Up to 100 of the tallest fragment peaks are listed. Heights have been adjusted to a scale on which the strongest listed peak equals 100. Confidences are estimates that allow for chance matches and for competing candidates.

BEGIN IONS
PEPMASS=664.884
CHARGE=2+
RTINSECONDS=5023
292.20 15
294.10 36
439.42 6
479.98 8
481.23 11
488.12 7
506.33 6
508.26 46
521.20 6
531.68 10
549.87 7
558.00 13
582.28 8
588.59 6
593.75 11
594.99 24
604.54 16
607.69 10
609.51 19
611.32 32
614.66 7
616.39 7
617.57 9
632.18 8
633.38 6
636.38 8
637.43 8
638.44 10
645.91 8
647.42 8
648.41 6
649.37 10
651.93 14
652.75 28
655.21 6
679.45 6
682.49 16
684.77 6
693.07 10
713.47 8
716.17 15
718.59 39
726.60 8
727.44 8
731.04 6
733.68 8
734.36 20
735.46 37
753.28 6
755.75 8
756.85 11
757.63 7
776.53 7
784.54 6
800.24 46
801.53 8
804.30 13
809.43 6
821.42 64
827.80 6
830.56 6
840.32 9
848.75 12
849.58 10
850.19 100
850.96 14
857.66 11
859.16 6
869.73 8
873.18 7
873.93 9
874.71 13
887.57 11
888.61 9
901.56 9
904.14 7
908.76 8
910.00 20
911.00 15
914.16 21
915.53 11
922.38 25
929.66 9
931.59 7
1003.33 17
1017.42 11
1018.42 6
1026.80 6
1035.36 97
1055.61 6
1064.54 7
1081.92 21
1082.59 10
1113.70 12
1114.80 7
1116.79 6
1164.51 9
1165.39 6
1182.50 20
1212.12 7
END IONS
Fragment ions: 294.10 [y2 +FQ], 508.26 [y4 +TI], 718.59 [y6 +PI], 1003.33 [y9 +NGN], 611.32 [b6], 821.42 [b8 +PI], 922.38 [b9 +T], 1035.36 [b10 +I], 1182.50 [b11 +F], 804.30 [b8-NH3]
Possible peptides: {"LVINGNPITIFQ": "99%"}
Mods: none
Chemical formula: C62H101N15O17
Monoisotopic mass: 1327.7500 Da
Matched intensity: 27%
Bond coverage: 6 of 11
Protein: Glyceraldehyde-3-phosphate dehydrogenase (GAPDH, P04406)
Residues: 67-78
Protein's organism: Homo sapiens
Neutral mass: 1327.753 Da
Specificity: one end was not made by the enzyme
Residues whose order the peaks leave open: L1-I3, N4-N6, P7-I8

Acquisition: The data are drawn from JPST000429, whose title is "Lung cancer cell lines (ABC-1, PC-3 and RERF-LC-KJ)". Species: Homo sapiens. Sample conditions: strain: ABC-1; material: cells; health: lung adenocarcinoma. Enzyme used for proteolysis: trypsin. Fragment spectra were generated by CID and measured on LTQ Orbitrap. The fragment scans are low resolution (about ±0.5 m/z).